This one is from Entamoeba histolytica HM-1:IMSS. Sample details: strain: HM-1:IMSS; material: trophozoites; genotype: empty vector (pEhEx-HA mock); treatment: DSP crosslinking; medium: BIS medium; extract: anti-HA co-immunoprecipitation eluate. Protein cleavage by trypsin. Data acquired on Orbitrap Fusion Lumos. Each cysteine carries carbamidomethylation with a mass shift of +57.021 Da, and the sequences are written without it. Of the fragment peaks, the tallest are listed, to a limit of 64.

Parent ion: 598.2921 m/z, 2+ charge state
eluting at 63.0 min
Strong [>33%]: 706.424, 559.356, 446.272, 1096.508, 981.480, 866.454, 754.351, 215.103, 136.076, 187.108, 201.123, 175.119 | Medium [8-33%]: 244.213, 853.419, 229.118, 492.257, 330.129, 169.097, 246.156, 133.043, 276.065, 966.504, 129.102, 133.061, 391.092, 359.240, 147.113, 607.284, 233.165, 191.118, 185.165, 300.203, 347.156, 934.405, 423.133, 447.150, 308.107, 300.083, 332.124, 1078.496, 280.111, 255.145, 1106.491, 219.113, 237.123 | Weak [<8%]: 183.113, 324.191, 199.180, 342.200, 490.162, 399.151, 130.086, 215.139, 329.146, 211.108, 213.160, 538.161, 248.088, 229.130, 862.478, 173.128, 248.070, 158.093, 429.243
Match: VDDCFISLAR [high]
Modifications: only the fixed ones | Calculated monoisotopic mass: 1194.5703 Da | Cleavages seen: 9 of 9 | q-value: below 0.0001 | Species: Entamoeba histolytica | Measured neutral mass: 1194.570 Da
What each peak is: y6 (706.424), y5 (559.356), y4 (446.272), y9 (1096.508), y8 (981.480), y7 (866.454), b2 (215.103), a2 (187.108), internal-IS (201.123), y1 (175.119), b3 (330.129), y2 (246.156), immonium C(cam) (133.043), internal-DC (276.065), internal-DDC (391.092), y3 (359.240), internal-DCF (423.133), internal-CF (308.107), y9-H2O (1078.496), internal-CF-CO (280.111), internal-IS-H2O (183.113), b4 (490.162), internal-DDCF (538.161), y2-NH3 (229.130), internal-IS-CO (173.128), internal-DC-CO (248.070), y1-NH3 (158.093), y4-NH3 (429.243)